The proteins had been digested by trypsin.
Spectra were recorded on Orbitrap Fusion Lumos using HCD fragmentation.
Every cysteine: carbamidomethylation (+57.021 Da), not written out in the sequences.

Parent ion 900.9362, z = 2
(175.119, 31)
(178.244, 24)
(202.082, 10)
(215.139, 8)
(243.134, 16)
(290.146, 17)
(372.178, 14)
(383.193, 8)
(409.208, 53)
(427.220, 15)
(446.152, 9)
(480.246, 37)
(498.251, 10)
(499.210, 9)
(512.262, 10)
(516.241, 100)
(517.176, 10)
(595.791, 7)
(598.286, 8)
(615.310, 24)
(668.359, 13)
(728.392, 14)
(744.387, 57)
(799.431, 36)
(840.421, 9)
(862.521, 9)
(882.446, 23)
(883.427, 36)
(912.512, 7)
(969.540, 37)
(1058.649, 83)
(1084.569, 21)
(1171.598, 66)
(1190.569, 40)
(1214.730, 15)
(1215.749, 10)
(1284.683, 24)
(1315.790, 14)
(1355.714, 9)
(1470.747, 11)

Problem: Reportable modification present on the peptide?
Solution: Yes. Reportable: deamidation on N8.

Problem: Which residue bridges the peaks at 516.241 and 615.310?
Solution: The two peaks differ by 99.069; this matches valine (V), residue mass 99.068.

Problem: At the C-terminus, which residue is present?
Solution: That is arginine (R).

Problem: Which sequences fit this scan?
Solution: {"NSEDALSN(+0.98)GIALVPEDR": "very strong, 99%"}

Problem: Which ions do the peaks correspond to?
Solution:
- y1, 175.12
- y2, 290.15
- y4, 516.24
- y5, 615.31
- y6, 728.39
- y7, 799.43
- y8, 912.51
- y9, 969.54
- y10, 1084.57
- y11, 1171.60
- y12, 1284.68
- y13, 1355.71
- y14, 1470.75
- b2, 202.08
- b4, 446.15
- y4-NH3, 499.21
- y5-NH3, 598.29

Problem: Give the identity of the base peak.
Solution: Peak m/z 516.241 -> y4: the last 4 residues (PEDR), charge 1+.

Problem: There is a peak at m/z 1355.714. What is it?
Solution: mz=1355.714; ion=y13; description=the last 13 residues (ALSNGIALVPEDR), charge 1+

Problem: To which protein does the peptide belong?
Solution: Xylose import ATP-binding protein XylG (xylG, Q2RGX2), residues 331 to 347.

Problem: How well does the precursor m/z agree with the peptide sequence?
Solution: The calculated m/z equals 900.9341; accordingly, the error equals +2.3 ppm.